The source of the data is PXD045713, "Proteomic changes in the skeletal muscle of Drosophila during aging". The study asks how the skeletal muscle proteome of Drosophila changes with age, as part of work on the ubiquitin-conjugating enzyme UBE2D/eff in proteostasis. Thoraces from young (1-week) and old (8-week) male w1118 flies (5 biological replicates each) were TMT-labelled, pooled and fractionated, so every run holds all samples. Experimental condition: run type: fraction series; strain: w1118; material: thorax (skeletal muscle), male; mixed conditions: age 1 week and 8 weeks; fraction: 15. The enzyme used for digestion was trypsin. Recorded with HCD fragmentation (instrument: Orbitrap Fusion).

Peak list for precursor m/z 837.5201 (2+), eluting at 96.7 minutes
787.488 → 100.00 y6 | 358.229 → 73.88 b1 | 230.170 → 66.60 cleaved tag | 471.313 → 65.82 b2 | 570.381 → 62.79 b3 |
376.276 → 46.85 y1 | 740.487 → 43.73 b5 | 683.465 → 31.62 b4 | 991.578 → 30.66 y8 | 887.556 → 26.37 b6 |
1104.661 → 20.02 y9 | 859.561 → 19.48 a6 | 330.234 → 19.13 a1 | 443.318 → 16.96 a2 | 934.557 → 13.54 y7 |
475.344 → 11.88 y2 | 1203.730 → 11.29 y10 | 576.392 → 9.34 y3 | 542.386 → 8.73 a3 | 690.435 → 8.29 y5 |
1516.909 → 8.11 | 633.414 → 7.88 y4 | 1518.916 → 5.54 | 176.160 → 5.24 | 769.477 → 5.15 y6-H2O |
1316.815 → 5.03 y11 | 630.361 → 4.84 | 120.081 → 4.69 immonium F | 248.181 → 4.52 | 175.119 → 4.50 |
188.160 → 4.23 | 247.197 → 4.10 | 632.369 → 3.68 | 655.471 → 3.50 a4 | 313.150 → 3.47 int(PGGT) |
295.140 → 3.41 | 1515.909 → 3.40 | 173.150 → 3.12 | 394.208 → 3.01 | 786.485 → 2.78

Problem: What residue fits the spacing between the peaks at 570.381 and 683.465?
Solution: That is a gap of 113.084, so it matches leucine or isoleucine (L/I) (residue mass 113.084).

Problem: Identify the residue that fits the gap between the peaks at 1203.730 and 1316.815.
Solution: Delta = 113.085; match: leucine or isoleucine (L/I) (residue mass 113.084).

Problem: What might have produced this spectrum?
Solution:
1. [+229.1629]-QIVLGFPGGTVK[+229.1629], probability 99%